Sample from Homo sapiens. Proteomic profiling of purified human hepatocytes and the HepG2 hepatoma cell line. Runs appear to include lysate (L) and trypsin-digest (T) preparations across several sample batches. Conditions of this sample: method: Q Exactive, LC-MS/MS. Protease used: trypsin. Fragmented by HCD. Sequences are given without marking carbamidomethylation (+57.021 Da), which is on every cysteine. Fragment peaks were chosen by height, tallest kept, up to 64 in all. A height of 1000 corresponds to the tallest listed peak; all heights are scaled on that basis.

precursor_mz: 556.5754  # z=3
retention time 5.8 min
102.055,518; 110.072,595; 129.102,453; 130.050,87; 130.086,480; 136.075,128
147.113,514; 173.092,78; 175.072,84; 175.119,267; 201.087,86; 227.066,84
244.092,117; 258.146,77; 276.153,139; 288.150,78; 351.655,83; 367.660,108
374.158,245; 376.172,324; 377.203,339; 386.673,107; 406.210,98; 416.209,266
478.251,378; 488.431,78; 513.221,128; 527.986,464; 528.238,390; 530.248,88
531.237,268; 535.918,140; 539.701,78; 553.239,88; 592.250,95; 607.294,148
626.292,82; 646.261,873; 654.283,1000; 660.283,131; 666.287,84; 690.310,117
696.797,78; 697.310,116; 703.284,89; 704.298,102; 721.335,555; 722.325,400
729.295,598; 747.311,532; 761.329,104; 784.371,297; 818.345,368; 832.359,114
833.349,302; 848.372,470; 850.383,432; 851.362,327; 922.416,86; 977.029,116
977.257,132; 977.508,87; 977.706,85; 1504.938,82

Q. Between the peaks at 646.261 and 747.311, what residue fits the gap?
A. They sit 101.050 apart, and that matches threonine (T) (residue mass 101.048).

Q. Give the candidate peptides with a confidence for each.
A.
1) RMQN[+0.9840]DTAENETTEK	95%

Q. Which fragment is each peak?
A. 102.06 Imm-E | 129.10 y1-H2O | 130.09 y1-NH3 | 147.11 y1 | 173.09 int. TA | 201.09 int. AE | 244.09 int. QN[+0.9840] | 258.15 y2-H2O | 276.15 y2 | 288.15 b2 | 374.16 b6(2+) | 377.20 y3 | 416.21 b3 | 478.25 y4 | 513.22 b4-H2O | 531.24 b4 | 607.29 y5 | 646.26 b5 | 696.80 b12(2+) | 721.34 y6 | 729.30 b6-H2O | 747.31 b6 | 818.35 b7 | 832.36 y7-H2O | 833.35 y7-NH3 | 850.38 y7

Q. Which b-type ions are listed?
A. b2, b3, b4, b5, b6, b7 and b12.

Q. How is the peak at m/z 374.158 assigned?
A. The peak at m/z 374.158 is assigned to b6(2+), which represents the first 6 residues (RMQNDT), charge 2+.